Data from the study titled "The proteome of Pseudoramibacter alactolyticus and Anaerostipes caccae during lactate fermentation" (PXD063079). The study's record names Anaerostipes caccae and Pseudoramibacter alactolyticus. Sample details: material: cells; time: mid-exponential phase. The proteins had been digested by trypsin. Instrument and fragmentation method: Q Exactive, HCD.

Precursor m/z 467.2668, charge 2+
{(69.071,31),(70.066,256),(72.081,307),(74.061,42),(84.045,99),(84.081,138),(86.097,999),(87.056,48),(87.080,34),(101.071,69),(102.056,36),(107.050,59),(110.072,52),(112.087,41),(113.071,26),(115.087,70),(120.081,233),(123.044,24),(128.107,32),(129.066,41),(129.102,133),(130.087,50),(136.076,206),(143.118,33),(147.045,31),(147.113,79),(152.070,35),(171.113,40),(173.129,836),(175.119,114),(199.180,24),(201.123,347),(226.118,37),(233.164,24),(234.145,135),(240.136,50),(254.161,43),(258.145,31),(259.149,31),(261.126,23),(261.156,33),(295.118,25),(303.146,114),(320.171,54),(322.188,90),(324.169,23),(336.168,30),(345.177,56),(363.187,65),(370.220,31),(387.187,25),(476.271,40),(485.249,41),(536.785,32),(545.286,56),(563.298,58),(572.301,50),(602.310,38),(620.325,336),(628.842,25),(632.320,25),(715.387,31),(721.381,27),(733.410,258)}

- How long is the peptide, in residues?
  Residue count: 9.

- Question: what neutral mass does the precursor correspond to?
  Evaluating 2 × (m/z − 1.00728) gives 932.519 Da.

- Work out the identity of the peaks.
  y1 at 147.113; y2 at 234.145; y3 at 363.187; y4 at 476.271; y5 at 563.298; y6 at 620.325; y7 at 733.410; b2 at 201.123; y1-H2O at 129.102; y1-NH3 at 130.087; y3-H2O at 345.177; y6-H2O at 602.310; a2 at 173.129; int IG-CO at 143.118; int IG at 171.113; int IGS-H2O at 240.136; int IGS at 258.145; int GSLE at 387.187; Imm-E-H2O at 84.045; Imm-K-NH3 at 84.081; Imm-L/I at 86.097; Imm-E at 102.056

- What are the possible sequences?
  SLIGSLESK
Certainty: very strong

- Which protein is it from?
  ABC transporter, substrate-binding protein, family 3 (ANACAC_03043, B0MHT1, Anaerostipes caccae), residues 82 to 90.

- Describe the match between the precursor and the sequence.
  m/z calculated: 467.2662. Resulting error: +1.3 ppm.

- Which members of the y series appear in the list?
  y1, y2, y3, y4, y5, y6 and y7.

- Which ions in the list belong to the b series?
  b2.